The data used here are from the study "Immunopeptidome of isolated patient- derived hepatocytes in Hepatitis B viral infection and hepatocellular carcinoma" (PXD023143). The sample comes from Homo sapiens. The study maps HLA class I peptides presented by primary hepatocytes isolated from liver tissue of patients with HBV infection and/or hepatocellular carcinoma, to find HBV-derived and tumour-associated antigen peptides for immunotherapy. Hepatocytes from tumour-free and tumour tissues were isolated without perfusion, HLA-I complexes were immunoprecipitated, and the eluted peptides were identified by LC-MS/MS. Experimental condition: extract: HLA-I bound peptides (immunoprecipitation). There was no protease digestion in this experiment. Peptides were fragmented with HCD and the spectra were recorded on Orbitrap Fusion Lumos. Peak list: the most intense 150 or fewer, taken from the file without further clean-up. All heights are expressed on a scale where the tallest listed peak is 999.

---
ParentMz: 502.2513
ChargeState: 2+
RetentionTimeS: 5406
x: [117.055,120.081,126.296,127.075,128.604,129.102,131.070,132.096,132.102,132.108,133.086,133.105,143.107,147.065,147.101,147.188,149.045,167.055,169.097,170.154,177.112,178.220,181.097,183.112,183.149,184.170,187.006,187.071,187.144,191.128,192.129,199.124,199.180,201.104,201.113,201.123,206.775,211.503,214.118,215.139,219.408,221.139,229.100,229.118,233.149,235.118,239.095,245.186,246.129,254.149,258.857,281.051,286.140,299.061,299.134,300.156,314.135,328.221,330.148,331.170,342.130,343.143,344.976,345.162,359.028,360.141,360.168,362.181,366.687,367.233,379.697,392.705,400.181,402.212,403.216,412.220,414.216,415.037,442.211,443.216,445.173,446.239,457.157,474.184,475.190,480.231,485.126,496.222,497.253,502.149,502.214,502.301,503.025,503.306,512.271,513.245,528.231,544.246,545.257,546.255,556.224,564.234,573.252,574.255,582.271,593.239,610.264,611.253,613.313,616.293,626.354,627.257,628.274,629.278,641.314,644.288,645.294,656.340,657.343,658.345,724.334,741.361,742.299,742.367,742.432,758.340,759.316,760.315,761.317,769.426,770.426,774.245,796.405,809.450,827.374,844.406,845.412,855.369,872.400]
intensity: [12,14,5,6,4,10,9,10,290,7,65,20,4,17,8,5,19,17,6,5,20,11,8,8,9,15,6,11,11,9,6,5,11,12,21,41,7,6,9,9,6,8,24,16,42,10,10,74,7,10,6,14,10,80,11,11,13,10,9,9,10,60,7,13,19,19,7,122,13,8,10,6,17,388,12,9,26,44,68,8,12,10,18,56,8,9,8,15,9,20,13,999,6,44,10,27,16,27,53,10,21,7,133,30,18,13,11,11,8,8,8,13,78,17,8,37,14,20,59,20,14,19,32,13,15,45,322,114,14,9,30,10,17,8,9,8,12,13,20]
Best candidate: MPMNVADLI
Est. probability: 99%
Theoretical neutral mass: 1002.4878 Da | Precursor mass error: +0.2 ppm | Bond coverage: 7 of 8 | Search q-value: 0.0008 | Precursor neutral mass: 1002.488 Da | Stretches of unproven order: M1-P2
Peak assignments: y1 = 132.10, y1 M+1 = 133.11, a2 = 201.10, b2 = 229.10, y2 = 245.19, internal-VAD = 286.14, internal-ADL = 300.16, b3-H2O = 342.13, internal-PMN = 343.14, internal-MNV = 345.16, b3 = 360.14, internal-NVAD = 400.18, internal-PMNV = 442.21, internal-PMNV M+1 = 443.22, b4-NH3 = 457.16, b4 = 474.18, b4 M+1 = 475.19, internal-PMNVA = 513.25, a5 = 545.26, a5 M+1 = 546.26, b5-NH3 = 556.22, b5 = 573.25, b5 M+1 = 574.26, a6 = 616.29, y6-H2O = 626.35, b6-NH3 = 627.26, internal-PMNVAD = 628.27, internal-PMNVAD M+1 = 629.28, b6 = 644.29, b6 M+1 = 645.29, b7 = 759.32, b7 M+1 = 760.32, b7 M+2 = 761.32, a8 = 844.41, b8-NH3 = 855.37, b8 = 872.40